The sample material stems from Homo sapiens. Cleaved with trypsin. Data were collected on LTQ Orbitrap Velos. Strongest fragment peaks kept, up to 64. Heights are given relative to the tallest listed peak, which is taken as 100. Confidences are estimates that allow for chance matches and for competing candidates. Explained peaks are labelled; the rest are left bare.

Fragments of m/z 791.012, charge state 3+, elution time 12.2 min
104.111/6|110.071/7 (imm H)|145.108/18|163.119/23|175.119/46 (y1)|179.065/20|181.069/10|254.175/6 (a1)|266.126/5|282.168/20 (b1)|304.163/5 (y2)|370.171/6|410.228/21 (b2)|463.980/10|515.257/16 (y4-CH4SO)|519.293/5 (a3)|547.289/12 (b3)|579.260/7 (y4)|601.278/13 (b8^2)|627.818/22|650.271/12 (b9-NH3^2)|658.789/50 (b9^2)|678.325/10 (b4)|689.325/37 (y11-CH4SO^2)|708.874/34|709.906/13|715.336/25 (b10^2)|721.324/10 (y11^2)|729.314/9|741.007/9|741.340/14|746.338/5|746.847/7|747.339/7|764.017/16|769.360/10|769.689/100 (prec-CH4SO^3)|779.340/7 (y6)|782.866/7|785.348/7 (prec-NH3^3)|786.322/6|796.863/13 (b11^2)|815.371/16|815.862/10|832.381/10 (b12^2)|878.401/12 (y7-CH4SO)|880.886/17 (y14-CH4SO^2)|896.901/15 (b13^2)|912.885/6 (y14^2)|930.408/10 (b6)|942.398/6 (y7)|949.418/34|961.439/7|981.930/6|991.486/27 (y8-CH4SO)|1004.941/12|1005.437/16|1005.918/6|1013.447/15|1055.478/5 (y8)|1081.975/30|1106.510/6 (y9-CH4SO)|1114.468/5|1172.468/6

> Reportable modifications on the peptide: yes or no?
The answer is yes: an iTRAQ 4-plex tag on the N-terminus and oxidation on M15.

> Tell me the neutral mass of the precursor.
That works out to 2370.014 Da: (m/z − 1.00728) × 3.

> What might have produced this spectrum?
(itraq4)-HQHMHDRDDLYAEQM(ox)ER
Confidence: good

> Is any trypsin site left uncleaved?
1 missed, following R7.

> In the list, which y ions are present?
y1, y2, y4, y6, y7, y8, y11 and y14.

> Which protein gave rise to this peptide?
FACT complex subunit SPT16 (SUPT16H, Q9Y5B9), residues 754 to 770.

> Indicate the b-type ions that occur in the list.
b1, b2, b3, b4, b6, b8, b9, b10, b11, b12 and b13.